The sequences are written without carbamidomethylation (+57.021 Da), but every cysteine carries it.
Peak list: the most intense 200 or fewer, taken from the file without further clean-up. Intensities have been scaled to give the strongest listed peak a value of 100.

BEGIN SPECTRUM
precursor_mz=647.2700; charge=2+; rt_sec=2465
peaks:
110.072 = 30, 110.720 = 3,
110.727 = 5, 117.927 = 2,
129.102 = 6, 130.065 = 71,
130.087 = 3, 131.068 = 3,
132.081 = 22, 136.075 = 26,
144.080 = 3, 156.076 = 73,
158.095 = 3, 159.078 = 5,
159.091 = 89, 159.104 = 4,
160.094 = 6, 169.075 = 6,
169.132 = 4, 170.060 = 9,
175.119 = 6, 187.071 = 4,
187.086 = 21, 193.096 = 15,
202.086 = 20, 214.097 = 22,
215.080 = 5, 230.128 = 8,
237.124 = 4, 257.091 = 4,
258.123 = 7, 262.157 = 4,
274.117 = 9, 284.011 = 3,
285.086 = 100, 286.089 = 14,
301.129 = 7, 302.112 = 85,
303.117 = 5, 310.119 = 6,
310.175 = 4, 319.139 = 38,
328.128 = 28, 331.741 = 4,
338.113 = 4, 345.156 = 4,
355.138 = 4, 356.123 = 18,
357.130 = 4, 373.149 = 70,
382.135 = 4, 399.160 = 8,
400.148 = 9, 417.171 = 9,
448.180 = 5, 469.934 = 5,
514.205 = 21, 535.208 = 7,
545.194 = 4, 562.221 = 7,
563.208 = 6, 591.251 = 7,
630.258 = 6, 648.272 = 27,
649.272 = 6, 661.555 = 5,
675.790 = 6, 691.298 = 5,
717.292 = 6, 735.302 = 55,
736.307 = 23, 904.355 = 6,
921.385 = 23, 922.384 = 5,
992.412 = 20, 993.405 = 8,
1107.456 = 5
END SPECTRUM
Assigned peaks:
110.07  imm. H
136.08  imm. Y
156.08  y1
159.08  int(DA-CO)
159.09  imm. W
160.09  imm. W M+1
187.07  int(DA)
230.13  int(AW-CO)
258.12  int(AW)
274.12  a2
301.13  y2-H2O
302.11  b2
303.12  b2 M+1
319.14  y2
345.16  a3
355.14  b3-H2O
373.15  b3
591.25  y5
630.26  y6-H2O
717.29  y7-H2O
735.30  y7
736.31  y7 M+1
904.36  b8
921.39  y8
922.38  y8 M+1
992.41  y9
1107.46  y10
Proposed sequence: WDAWSGSNAYH (confidence 0.90)
PTMs: none
Formula: C59H72N16O18
Monoisotopic mass: 1292.5210 Da
Precursor error: +3.4 ppm
Share of listed intensity explained: 52%
Backbone bonds with an ion: 8 of 10
Source protein: Beta-crystallin A3 (CRYBA1, P05813)
Protein's organism: Homo sapiens
Neutral mass: 1292.525 Da

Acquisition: The sample was sourced from Homo sapiens. Precursor fragmentation: HCD.